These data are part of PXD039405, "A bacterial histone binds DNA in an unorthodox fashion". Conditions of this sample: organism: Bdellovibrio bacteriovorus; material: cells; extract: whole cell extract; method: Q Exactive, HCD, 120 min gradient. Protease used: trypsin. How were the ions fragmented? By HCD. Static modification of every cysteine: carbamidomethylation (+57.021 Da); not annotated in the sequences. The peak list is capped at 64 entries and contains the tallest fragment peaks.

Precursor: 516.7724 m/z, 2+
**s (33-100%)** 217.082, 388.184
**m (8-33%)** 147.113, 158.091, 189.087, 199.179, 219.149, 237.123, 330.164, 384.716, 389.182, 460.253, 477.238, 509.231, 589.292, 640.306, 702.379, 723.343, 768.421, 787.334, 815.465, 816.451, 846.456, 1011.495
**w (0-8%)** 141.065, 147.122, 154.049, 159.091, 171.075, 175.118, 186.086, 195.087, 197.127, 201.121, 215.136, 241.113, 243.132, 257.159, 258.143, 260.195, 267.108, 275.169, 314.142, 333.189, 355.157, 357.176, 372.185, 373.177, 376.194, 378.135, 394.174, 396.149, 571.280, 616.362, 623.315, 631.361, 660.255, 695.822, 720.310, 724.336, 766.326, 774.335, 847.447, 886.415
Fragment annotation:
- y1, 147.113
- a2, 189.087
- b2, 217.082
- y2-H2O, 257.159
- y2-NH3, 258.143
- y2, 275.169
- b3, 330.164
- y3-NH3, 372.185
- y4, 460.253
- y5-H2O, 571.280
- y5, 589.292
- y6, 702.379
- y7, 815.465
Rank 1: SELLEANQK selected as M+1
Estimated confidence: 90%
Modified residues: none | Calculated mass: 1030.5295 Da | Explained intensity: 34% | Observed mass: 1031.530 Da (M+1 peak) | Residues the ladder does not order: S1-E2, A6-N7